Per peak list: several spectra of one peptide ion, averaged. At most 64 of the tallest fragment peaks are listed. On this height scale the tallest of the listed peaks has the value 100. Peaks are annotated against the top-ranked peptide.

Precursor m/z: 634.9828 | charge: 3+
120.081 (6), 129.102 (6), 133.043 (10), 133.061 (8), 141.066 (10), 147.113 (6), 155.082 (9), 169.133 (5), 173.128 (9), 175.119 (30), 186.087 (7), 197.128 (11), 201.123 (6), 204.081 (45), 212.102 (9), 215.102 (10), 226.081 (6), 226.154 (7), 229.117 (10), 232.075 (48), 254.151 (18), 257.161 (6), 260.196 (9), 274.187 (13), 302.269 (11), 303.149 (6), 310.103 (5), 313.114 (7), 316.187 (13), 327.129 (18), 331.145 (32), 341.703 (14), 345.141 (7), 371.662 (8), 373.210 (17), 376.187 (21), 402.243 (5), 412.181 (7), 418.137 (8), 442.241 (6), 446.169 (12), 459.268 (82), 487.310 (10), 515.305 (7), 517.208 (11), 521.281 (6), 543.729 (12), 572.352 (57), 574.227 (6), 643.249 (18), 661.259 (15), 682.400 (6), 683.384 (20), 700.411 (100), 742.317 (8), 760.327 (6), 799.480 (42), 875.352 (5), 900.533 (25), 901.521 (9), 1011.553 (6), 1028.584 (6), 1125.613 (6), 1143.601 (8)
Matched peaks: y1 = 175.119, y2 = 274.187, y3 = 402.243, y4 = 459.268, y5 = 572.352, y6 = 700.411, y7 = 799.480, y8 = 900.533, y9 = 1028.584, y10 = 1143.601, b2 = 232.075, b3 = 331.145, b4 = 446.169, b5 = 517.208, b6 = 574.227, b7 = 661.259, b8 = 760.327, b9 = 875.352, y2-NH3 = 257.161, y4-NH3 = 442.241, y6-NH3 = 683.384, y9-NH3 = 1011.553, y10-H2O = 1125.613, b7-H2O = 643.249, b8-H2O = 742.317, a1 = 133.043, a2 = 204.081, a3 = 303.149, internal TV-CO = 173.128, internal GQ = 186.087, internal TV = 201.123, internal VD = 215.102, internal DQT-H2O = 327.129, internal DQT = 345.141, y8 iso1 = 901.521
Best candidate: C[Carbamidomethyl]AVDAGSVDQTVQLGQVR, firm
Mods: carbamidomethylation on C1 | Elemental formula: C77H131N25O29S | Intensity explained: 72% | Bonds covered: 16 of 17 | Source protein: Type-1 fimbrial protein, A chain (fimA, P04128) | Protein's organism: Escherichia coli | Order not shown by the fragments: C1-A2

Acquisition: Sampled organism(s): Escherichia coli. These are HCD spectra.